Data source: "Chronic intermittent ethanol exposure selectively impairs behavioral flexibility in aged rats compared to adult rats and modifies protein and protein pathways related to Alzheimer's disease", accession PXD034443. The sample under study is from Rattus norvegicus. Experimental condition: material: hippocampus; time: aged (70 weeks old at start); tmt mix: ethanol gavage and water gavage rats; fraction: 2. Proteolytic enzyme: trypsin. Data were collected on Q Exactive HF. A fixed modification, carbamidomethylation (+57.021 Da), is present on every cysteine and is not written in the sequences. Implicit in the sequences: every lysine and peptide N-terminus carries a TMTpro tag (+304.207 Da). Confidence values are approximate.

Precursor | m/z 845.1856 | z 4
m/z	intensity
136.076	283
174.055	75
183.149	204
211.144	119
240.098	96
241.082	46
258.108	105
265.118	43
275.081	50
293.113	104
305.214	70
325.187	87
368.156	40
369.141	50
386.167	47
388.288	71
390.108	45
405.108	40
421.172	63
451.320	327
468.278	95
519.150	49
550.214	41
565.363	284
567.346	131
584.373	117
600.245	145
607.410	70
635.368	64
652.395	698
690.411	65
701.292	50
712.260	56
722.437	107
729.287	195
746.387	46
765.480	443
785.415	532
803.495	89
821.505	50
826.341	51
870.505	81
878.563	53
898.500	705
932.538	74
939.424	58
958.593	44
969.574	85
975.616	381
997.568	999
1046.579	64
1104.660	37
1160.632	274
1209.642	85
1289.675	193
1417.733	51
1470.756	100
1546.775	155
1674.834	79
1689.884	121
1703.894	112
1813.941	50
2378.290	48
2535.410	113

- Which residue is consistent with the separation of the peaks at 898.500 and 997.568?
  Gap of 99.068 observed, consistent with residue mass 99.068 for valine (V).

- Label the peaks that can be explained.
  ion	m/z
Imm-Y	136.08
internal-PL-28	183.15
internal-PL	211.14
internal-EQ-18	240.10
internal-EQ	258.11
internal-YE-28	265.12
internal-NC	275.08
internal-YE	293.11
whole tag	305.21
internal-PLN	325.19
internal-QEQ-18	368.16
internal-QEQ	386.17
internal-NCD	390.11
internal-CDE	405.11
internal-YEQ	421.17
y1	451.32
b1	468.28
internal-NCDE	519.15
internal-YEQE	550.21
y2	565.36
b2	567.35
internal-PLNCD	600.25
y3-17	635.37
y3	652.40
internal-PLNCDE	729.29
y4	765.48
b3	785.42
a4	870.51
y5	878.56
b4	898.50
y6-17	958.59
a5	969.57
y6	975.62
b5	997.57
y7	1104.66
b6	1160.63
b7	1289.68
b8	1417.73
b9	1546.78
b10	1674.83
y12	1703.89
y13-18	1813.94

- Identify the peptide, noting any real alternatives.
  YVW(+31.99)LVYEQEQPLNCDEPILSNK - fairly confident, 90%

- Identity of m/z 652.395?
  The annotation at m/z 652.395 is y3, which stands for the last 3 residues (SNK), charge 1+.

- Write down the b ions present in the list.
  b1, b2, b3, b4, b5, b6, b7, b8, b9 and b10.

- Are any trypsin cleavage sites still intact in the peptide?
  No missed sites.

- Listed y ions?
  y1, y2, y3, y4, y5, y6, y7 and y12.